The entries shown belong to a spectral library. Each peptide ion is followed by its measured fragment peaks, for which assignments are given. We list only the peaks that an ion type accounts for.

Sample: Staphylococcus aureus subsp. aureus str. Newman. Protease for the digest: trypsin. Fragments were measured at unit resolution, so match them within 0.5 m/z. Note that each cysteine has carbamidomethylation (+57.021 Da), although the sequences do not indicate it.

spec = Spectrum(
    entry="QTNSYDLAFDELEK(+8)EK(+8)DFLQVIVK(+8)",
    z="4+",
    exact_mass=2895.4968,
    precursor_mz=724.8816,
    msms=[(427.78, 2, "y7++"), (485.45, 2, "y8++"), (553.40, 3, "y9++"), (594.58, 7, "y5+"), (619.67, 9, "y15+++"), (692.50, 39, "y17+++"), (707.54, 10, "y6+"), (750.53, 6, "y12++"), (768.66, 100, "y19+++ or b19+++"), (806.90, 8, "y13++"), (823.07, 100, "y20+++ or b14-H2O++"), (851.80, 34, "y21+++"), (854.72, 11, "y7+"), (871.56, 10, "y14++"), (889.99, 39, "y22+++"), (929.26, 39, "y15++"), (955.71, 9, "b16-H2O++"), (1002.72, 37, "y16++"), (1038.33, 22, "y17++"), (1233.82, 2, "y20++")]
)
ID confidence: 99%